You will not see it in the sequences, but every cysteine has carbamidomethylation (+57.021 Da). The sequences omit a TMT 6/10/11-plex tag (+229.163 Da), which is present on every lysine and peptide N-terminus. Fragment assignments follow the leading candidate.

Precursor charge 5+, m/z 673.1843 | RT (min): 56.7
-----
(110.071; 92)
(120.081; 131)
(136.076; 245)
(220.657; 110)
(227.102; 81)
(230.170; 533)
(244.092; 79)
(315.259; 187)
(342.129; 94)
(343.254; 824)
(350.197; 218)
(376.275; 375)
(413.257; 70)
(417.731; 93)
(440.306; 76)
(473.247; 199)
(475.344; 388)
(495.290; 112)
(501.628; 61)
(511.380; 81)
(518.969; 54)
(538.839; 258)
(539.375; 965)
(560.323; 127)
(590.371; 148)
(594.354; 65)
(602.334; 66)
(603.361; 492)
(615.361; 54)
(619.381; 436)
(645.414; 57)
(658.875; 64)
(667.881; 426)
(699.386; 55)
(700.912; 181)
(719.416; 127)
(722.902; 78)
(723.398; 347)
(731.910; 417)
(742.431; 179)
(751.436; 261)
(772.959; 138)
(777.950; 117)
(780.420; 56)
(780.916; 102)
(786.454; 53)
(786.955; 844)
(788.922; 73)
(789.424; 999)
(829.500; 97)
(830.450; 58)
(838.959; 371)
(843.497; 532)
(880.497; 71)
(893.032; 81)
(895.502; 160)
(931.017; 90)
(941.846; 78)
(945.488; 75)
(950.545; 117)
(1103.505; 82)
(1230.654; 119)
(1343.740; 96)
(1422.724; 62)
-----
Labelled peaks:
376.275  y1 +K
475.344  y2 +V
590.371  y3 +D
719.416  y4 +E
538.839  y5++ +K
603.361  y6++ +E
667.881  y7++ +E
731.910  y8++ +Q
789.424  y9++ +D
838.959  y10++ +V
895.502  y11++ +L
931.017  y12++ +A
941.846  y18+++
343.254  b1 +I
440.306  b2 +P
539.375  b3 +V
880.497  b6 +PED
619.381  b7++ +K
700.912  b8++ +Y
751.436  b9++ +T
786.955  b10++ +A
843.497  b11++ +L
893.032  b12++ +V
950.545  b13++ +D
594.354  y6-H2O++
658.875  y7-H2O++
722.902  y8-H2O++
723.398  y8-NH3++
780.420  y9-H2O++
780.916  y9-NH3++
830.450  y10-NH3++
742.431  b9-H2O++
777.950  b10-H2O++
315.259  a1
511.380  a3
227.102  int. PE
244.092  int. DQ
342.129  int. PED
602.334  int. EDK
699.386  int. PEDK
136.076  Imm-Y
230.170  whole tag
Best candidate: IPVPEDKYTALVDQEEKEDVK - 99%
PTMs: only the fixed ones
Formula: C140[13C]16H253N29[15N]4O47
Mass error: +0.3 ppm
Cleavages seen: 18 of 20
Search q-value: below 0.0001
Protein: ATP synthase peripheral stalk subunit d, mitochondrial (Atp5pd, Q9DCX2)
Species: Mus musculus

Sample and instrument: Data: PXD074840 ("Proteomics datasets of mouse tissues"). The sample originates from Mus musculus. Sample details: strain: C57BL/6N; sex: male and female mixed in TMT set. For digestion, trypsin was used. Spectra from Orbitrap Exploris 240, fragmentation method HCD.